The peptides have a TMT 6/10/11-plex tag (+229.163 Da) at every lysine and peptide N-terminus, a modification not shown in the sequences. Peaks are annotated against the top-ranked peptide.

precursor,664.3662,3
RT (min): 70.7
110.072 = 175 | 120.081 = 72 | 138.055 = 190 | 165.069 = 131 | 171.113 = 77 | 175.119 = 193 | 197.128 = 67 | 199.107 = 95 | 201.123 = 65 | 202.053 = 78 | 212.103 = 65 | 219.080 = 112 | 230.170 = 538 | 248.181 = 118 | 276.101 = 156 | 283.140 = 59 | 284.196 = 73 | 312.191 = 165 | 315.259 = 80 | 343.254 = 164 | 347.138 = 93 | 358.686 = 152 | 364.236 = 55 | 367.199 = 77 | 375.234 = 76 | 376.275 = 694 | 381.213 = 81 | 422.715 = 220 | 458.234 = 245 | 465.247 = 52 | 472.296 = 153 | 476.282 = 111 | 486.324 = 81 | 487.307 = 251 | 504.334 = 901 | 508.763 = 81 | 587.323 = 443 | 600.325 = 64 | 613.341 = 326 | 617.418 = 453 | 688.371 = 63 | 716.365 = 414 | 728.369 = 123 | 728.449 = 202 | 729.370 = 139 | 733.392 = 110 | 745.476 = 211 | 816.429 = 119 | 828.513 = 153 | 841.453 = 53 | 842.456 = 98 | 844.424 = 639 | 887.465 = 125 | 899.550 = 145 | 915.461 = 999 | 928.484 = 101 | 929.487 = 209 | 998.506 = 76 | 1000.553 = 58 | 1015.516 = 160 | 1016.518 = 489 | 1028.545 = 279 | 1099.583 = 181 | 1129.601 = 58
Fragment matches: y1 +K (376.275); y2 +Q (504.334); y3 +L (617.418); y4 +Q (745.476); b1 +I (343.254); b2 +E (472.296); b3 +D (587.323); b4 +E (716.365); b5 +Q (844.424); b6 +A (915.461); b7 +L (1028.545); b8 +A (1099.583); y2-H2O (486.324); y2-NH3 (487.307); y4-NH3 (728.449); y5-CH4SO (828.513); y6-CH4SO (899.550); a1 (315.259); a4 (688.371); a5 (816.429); a6 (887.465); a7 (1000.553); int. AM(ox) (219.080); int. M(ox)Q (276.101); int. AM(ox)Q (347.138); whole tag (230.170)
Leading candidate: IEDEQALAM(ox)QLQK (very high, 99%)
PTMs: oxidation on M9; Theoretical neutral mass: 1990.0811 Da; Matched intensity: 62%; Bonds covered: 12 of 12; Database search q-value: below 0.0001; Species: Equus caballus

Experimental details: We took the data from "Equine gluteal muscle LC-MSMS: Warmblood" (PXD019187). Source species: Equus caballus. Sample conditions: strain: Warmblood; material: gluteus medius muscle; mixed groups: myofibrillar myopathy and control horses in one TMT10 set; extract: RIPA buffer protein extract, tryptic peptides. Protease used: trypsin. Spectrometer: Q Exactive HF.